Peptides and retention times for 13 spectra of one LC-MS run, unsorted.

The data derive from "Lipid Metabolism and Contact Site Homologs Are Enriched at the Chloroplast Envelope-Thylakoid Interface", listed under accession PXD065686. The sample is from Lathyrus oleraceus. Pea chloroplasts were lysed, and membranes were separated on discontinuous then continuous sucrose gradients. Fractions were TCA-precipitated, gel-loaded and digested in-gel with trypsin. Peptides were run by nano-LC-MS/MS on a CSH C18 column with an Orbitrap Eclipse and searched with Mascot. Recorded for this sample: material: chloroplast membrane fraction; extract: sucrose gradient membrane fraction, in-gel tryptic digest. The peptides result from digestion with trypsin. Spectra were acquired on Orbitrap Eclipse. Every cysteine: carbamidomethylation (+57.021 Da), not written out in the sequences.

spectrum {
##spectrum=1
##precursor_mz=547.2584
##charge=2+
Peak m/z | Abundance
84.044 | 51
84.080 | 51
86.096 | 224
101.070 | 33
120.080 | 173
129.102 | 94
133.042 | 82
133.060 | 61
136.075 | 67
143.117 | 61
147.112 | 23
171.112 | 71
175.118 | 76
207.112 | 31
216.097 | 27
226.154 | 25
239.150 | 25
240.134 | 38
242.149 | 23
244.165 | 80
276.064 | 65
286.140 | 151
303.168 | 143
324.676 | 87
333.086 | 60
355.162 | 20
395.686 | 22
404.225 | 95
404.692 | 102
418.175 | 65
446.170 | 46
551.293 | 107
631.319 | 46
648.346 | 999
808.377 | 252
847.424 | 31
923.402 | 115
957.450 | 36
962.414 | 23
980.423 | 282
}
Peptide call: LGDCPFTQR
Confidence: 99%
Ion assignments: 84.044 is imm. Q-NH3; 86.096 is imm. L/I; 101.070 is imm. Q; 120.080 is imm. F; 133.042 is imm. C(cam); 143.117 is a2; 171.112 is b2; 175.118 is y1; 276.064 is int DC; 286.140 is b3; 324.676 is y5++; 333.086 is int GDC; 395.686 is y6-H2O++; 404.225 is y3; 404.692 is y6++; 418.175 is a4; 446.170 is b4; 551.293 is y4; 631.319 is y5-NH3; 648.346 is y5; 808.377 is y6; 923.402 is y7; 962.414 is y8-H2O; 980.423 is y8
Elution time: 32.9 minutes

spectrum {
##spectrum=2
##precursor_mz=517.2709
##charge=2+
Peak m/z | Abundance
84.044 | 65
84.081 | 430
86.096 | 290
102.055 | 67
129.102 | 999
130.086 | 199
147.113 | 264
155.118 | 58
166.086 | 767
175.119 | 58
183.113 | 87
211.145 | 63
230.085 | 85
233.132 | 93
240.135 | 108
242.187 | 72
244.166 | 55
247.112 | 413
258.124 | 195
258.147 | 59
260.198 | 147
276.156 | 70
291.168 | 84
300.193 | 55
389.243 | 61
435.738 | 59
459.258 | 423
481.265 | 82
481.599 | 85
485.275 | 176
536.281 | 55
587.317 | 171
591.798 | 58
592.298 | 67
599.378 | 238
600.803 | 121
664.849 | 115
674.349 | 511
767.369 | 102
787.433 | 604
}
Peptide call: VM[Oxidation]ISGAPASGK
Confidence: 99%
Ion assignments: 84.081 is imm. K-NH3; 86.096 is imm. L/I; 129.102 is y1-H2O; 130.086 is y1-NH3; 147.113 is y1; 183.113 is b2-CH4SO; 240.135 is int APA; 247.112 is b2; 258.147 is int ISG; 291.168 is y3; 459.258 is y5; 485.275 is p-CH4SO++; 587.317 is y7; 674.349 is y8; 787.433 is y9
Elution time: 18.0 minutes

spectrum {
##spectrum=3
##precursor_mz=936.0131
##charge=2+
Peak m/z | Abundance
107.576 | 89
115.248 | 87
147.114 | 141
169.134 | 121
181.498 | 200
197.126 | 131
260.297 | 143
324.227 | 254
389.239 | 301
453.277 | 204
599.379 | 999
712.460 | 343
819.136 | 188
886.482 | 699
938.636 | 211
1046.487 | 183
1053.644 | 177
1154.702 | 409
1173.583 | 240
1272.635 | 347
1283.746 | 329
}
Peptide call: VPNNYETDLILPIIEK
Confidence: 99%
Ion assignments: 147.114 is y1; 169.134 is a2; 197.126 is b2; 324.227 is int ILP; 389.239 is y3; 599.379 is y5; 712.460 is y6; 886.482 is y15++; 938.636 is y8; 1046.487 is b9; 1053.644 is y9; 1154.702 is y10; 1272.635 is b11; 1283.746 is y11
Elution time: 98.2 minutes

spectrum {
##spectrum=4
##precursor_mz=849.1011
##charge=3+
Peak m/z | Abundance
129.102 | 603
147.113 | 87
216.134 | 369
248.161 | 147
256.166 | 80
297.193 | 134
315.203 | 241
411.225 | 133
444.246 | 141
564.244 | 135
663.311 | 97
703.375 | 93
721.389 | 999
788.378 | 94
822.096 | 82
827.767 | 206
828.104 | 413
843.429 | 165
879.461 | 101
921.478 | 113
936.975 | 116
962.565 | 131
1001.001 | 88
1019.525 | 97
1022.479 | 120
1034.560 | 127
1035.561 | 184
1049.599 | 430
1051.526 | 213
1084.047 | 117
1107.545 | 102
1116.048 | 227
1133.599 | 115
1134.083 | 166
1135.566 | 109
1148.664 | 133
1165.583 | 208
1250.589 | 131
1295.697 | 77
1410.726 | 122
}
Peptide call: SKVETQDSFLDM[Oxidation]VSLKPGGVYTK
Confidence: 99%
Ion assignments: 129.102 is y1-H2O; 147.113 is y1; 216.134 is b2; 248.161 is y2; 297.193 is b3-H2O; 315.203 is b3; 411.225 is y3; 444.246 is b4; 703.375 is y7-H2O; 721.389 is y7; 788.378 is b7; 827.767 is p-CH4SO+++; 828.104 is p-CH4SO+++ isotope; 843.429 is p-NH3+++; 879.461 is y16++; 936.975 is y17++; 962.565 is y9; 1001.001 is y18++; 1019.525 is y19-CH4SO++; 1022.479 is b9; 1049.599 is y10; 1051.526 is y19++; 1084.047 is y20-CH4SO++; 1107.545 is y20-NH3++; 1116.048 is y20++; 1135.566 is b10; 1148.664 is y11; 1165.583 is y21++; 1250.589 is b11; 1295.697 is y12; 1410.726 is y13
Elution time: 70.9 minutes

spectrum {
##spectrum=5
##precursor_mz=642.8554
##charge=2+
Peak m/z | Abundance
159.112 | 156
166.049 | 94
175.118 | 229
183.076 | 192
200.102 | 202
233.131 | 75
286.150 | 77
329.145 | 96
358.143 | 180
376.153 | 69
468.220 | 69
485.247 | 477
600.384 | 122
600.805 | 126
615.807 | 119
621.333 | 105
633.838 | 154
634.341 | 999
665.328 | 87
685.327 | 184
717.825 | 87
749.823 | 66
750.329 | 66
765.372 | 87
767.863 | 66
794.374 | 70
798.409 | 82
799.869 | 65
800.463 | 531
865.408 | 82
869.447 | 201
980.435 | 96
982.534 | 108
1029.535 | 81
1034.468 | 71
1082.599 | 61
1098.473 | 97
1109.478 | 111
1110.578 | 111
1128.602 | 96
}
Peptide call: RVNDAEIALQR
Confidence: 99%
Ion assignments: 175.118 is y1; 286.150 is y2-NH3; 468.220 is b4-NH3; 485.247 is b4; 600.384 is y5; 634.341 is p-NH3++; 685.327 is b6; 798.409 is b7; 800.463 is y7; 869.447 is b8; 982.534 is b9; 1029.535 is y9; 1128.602 is y10
Another precursor seems to contribute: AQEVM[Oxidation]LEEDAEDM[Oxidation]QKK, 3+, precursor 642.62. Ions: 200.102 is b2; 329.145 is b3; 665.328 is y5; 794.374 is y6; 865.408 is y7; 980.435 is y8; 1109.478 is y9
Elution time: 26.7 minutes

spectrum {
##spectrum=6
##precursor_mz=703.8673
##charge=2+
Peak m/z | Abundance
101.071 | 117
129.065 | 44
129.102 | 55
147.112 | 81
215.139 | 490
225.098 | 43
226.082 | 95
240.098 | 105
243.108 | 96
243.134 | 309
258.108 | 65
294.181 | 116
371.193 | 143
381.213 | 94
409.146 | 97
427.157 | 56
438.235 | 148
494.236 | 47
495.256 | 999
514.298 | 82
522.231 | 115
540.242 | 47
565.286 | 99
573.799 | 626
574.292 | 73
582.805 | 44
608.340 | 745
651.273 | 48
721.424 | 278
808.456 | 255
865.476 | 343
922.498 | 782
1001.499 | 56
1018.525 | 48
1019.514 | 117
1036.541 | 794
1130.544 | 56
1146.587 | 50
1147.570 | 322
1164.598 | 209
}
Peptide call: LEQNGGSIIGGSFK
Confidence: 99%
Ion assignments: 101.071 is imm. Q; 129.102 is y1-H2O; 147.112 is y1; 215.139 is a2; 240.098 is int EQ-H2O; 243.108 is int QN; 243.134 is b2; 258.108 is int EQ; 294.181 is y2; 371.193 is b3; 381.213 is y3; 438.235 is y4; 495.256 is y5; 573.799 is y12-H2O++; 574.292 is y12-NH3++; 582.805 is y12++; 608.340 is y6; 721.424 is y7; 808.456 is y8; 865.476 is y9; 922.498 is y10; 1018.525 is y11-H2O; 1019.514 is y11-NH3; 1036.541 is y11; 1146.587 is y12-H2O; 1147.570 is y12-NH3; 1164.598 is y12
Elution time: 53.5 minutes

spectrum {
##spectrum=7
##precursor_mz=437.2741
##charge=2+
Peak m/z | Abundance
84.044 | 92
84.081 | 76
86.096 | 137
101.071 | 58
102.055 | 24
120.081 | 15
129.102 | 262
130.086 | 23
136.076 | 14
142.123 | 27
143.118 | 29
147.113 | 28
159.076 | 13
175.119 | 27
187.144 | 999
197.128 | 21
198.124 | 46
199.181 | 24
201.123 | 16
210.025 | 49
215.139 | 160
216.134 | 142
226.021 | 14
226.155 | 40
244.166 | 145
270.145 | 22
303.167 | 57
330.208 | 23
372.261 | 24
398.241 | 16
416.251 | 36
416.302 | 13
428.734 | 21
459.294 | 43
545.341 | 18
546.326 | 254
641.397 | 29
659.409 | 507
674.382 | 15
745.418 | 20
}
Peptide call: TIISSKPK
Confidence: 99%
Ion assignments: 84.081 is imm. K-NH3; 86.096 is imm. L/I; 129.102 is y1-H2O; 130.086 is y1-NH3; 147.113 is y1; 187.144 is a2; 197.128 is b2-H2O; 198.124 is int SK-H2O; 201.123 is int IS; 215.139 is b2; 216.134 is int SK; 226.155 is y2-H2O; 244.166 is y2; 303.167 is int SSK; 330.208 is y6++; 372.261 is y3; 416.251 is int ISSK; 459.294 is y4; 546.326 is y5; 641.397 is y6-H2O; 659.409 is y6
Another precursor seems to contribute: M[Oxidation]TDAQAEELRK, 3+, precursor 436.55. Ions: 416.302 is y3; 545.341 is y4; 674.382 is y5; 745.418 is y6
Elution time: 13.6 minutes

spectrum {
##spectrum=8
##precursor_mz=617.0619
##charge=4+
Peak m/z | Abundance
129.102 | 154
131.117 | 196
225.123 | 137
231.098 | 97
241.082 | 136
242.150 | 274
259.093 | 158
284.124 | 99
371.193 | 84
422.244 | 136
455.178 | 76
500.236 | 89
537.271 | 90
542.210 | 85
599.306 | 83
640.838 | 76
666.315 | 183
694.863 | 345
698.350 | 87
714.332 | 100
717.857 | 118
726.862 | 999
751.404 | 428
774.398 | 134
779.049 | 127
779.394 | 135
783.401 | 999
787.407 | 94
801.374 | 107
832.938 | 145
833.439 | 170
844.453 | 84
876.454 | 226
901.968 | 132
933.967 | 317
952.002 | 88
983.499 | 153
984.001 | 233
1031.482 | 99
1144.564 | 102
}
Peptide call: LQEEVDSVLGDRFPTIEDM[Oxidation]KK
Confidence: 99%
Ion assignments: 129.102 is y1-H2O; 225.123 is b2-NH3; 231.098 is int EE-CO; 241.082 is int EE-H2O; 242.150 is b2; 259.093 is int EE; 371.193 is b3; 422.244 is y3; 500.236 is b4; 537.271 is y4; 599.306 is b5; 640.838 is y10++; 666.315 is y5; 694.863 is y12-CH4SO++; 698.350 is y11++; 714.332 is b6; 717.857 is y12-H2O++; 726.862 is y12++; 751.404 is y13-CH4SO++; 774.398 is y13-H2O++; 779.394 is y6; 783.401 is y13++; 832.938 is y14++; 833.439 is y14++ isotope; 844.453 is y15-CH4SO++; 876.454 is y15++; 901.968 is y16-CH4SO++; 933.967 is y16++; 983.499 is y17++; 984.001 is y17++ isotope
Elution time: 74.1 minutes

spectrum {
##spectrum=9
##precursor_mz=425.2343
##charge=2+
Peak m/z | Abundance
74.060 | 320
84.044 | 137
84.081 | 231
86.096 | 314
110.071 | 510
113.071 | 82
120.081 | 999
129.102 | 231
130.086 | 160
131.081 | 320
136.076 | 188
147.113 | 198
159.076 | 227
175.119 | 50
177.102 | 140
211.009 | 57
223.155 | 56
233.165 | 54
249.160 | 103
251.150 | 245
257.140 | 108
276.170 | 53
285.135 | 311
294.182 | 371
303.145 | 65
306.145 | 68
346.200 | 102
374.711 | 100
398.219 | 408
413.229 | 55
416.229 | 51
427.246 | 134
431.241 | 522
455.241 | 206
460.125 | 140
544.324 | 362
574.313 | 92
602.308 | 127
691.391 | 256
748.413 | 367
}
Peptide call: TGFLHFK
Confidence: 99%
Ion assignments: 74.060 is a1; 84.081 is imm. K-NH3; 86.096 is imm. L/I; 110.071 is imm. H; 120.081 is imm. F; 129.102 is y1-H2O; 130.086 is y1-NH3; 131.081 is a2; 147.113 is y1; 159.076 is b2; 223.155 is int LH-CO; 251.150 is int LH; 257.140 is int HF-CO; 276.170 is y2-H2O; 285.135 is int HF; 294.182 is y2; 306.145 is b3; 346.200 is y5++; 374.711 is y6++; 398.219 is int FLH; 413.229 is y3-H2O; 416.229 is p-H2O++; 431.241 is y3; 455.241 is int GFLH; 544.324 is y4; 691.391 is y5; 748.413 is y6
Elution time: 39.7 minutes

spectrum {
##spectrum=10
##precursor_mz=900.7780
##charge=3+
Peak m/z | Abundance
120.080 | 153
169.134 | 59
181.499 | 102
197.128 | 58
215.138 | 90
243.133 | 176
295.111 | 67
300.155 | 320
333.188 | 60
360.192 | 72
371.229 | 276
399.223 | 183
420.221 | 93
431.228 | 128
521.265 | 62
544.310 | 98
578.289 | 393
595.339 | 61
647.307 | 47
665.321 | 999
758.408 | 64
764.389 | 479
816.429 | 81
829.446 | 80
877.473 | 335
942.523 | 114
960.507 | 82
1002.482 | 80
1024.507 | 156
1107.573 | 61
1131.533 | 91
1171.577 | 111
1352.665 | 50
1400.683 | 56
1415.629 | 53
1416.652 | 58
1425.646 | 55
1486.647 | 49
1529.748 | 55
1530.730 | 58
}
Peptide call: LEGVPVYALSNAADEFM[Oxidation]LVSGTSTGR
Confidence: 99%
Ion assignments: 120.080 is imm. F; 169.134 is int VP-CO; 197.128 is int VP; 215.138 is a2; 243.133 is b2; 295.111 is int FM[Oxidation]; 300.155 is b3; 333.188 is y3; 360.192 is int PVY; 371.229 is a4; 399.223 is b4; 420.221 is y4; 431.228 is int PVYA; 521.265 is y5; 544.310 is int PVYAL; 578.289 is y6; 595.339 is b6; 647.307 is y7-H2O; 665.321 is y7; 758.408 is b7; 764.389 is y8; 829.446 is b8; 877.473 is y9; 942.523 is b9; 960.507 is y10-CH4SO; 1024.507 is y10; 1107.573 is y11-CH4SO; 1171.577 is y11; 1529.748 is b15
Elution time: 109.8 minutes

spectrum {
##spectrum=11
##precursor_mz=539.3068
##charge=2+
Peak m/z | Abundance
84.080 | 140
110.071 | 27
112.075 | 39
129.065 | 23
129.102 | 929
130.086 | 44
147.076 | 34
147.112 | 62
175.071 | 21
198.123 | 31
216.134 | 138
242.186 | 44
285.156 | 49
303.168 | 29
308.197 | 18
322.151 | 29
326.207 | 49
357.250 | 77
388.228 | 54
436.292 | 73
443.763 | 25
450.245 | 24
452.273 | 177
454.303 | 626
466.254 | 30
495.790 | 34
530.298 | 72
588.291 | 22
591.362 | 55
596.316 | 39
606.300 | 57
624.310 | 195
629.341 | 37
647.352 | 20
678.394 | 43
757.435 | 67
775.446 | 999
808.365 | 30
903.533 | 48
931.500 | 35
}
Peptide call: SSKPSHPPLK
Confidence: 99%
Ion assignments: 84.080 is imm. K-NH3; 110.071 is imm. H; 129.102 is y1-H2O; 130.086 is y1-NH3; 147.076 is a2; 147.112 is y1; 175.071 is b2; 198.123 is int SK-H2O; 216.134 is int SK; 242.186 is y2-H2O; 285.156 is b3-H2O; 303.168 is b3; 308.197 is int PPL; 322.151 is int PSH; 357.250 is y3; 388.228 is y7++; 436.292 is y4-H2O; 443.763 is y8-NH3++; 450.245 is int KPSH; 452.273 is y8++; 454.303 is y4; 466.254 is b9++; 495.790 is y9++; 530.298 is p-H2O++; 591.362 is y5; 596.316 is a6; 606.300 is b6-H2O; 624.310 is b6; 629.341 is int PSHPPL; 678.394 is y6; 757.435 is y7-H2O; 775.446 is y7; 931.500 is b9
Elution time: 11.9 minutes

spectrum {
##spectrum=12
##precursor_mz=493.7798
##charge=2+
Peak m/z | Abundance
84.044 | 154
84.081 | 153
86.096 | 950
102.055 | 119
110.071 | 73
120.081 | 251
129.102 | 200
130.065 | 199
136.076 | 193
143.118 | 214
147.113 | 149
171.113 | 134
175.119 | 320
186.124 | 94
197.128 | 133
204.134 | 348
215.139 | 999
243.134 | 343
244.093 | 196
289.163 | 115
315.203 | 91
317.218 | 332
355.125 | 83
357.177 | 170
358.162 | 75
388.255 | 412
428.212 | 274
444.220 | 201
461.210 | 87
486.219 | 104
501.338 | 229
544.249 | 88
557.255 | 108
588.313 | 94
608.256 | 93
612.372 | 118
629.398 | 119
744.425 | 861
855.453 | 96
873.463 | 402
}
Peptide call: LEDQIALGK
Confidence: 99%
Ion assignments: 84.044 is imm. E-H2O; 84.081 is imm. K-NH3; 86.096 is imm. L/I; 102.055 is imm. E; 129.102 is y1-H2O; 143.118 is int LG-CO; 147.113 is y1; 171.113 is int LG; 186.124 is y2-H2O; 204.134 is y2; 215.139 is a2; 243.134 is b2; 244.093 is int DQ; 315.203 is y6++; 317.218 is y3; 357.177 is int DQI; 358.162 is b3; 388.255 is y4; 428.212 is int DQIA; 486.219 is b4; 501.338 is y5; 612.372 is y6-NH3; 629.398 is y6; 744.425 is y7; 855.453 is y8-H2O; 873.463 is y8
Elution time: 40.4 minutes

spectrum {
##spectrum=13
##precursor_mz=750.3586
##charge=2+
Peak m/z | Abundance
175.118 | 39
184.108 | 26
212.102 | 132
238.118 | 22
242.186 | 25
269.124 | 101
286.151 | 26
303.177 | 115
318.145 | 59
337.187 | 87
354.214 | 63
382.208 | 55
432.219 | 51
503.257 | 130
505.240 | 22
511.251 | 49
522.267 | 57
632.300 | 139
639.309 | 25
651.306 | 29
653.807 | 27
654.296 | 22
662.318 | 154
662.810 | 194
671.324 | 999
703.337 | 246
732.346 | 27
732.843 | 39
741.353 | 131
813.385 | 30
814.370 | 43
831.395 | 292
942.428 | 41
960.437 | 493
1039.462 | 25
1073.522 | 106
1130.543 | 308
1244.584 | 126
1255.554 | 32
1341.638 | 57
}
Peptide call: GTPNGLEQAEAEQR
Confidence: 99%
Ion assignments: 175.118 is y1; 184.108 is int PN-CO; 212.102 is int PN; 238.118 is b3-H2O; 269.124 is int PNG; 286.151 is y2-NH3; 303.177 is y2; 382.208 is int PNGL; 432.219 is y3; 503.257 is y4; 511.251 is int PNGLE; 522.267 is b6-H2O; 632.300 is y5; 639.309 is int PNGLEQ; 651.306 is b7-H2O; 662.318 is y12-H2O++; 662.810 is y12-NH3++; 671.324 is y12++; 703.337 is y6; 741.353 is p-H2O++; 813.385 is y7-H2O; 814.370 is y7-NH3; 831.395 is y7; 942.428 is y8-H2O; 960.437 is y8; 1073.522 is y9; 1130.543 is y10; 1244.584 is y11; 1341.638 is y12
Elution time: 28.5 minutes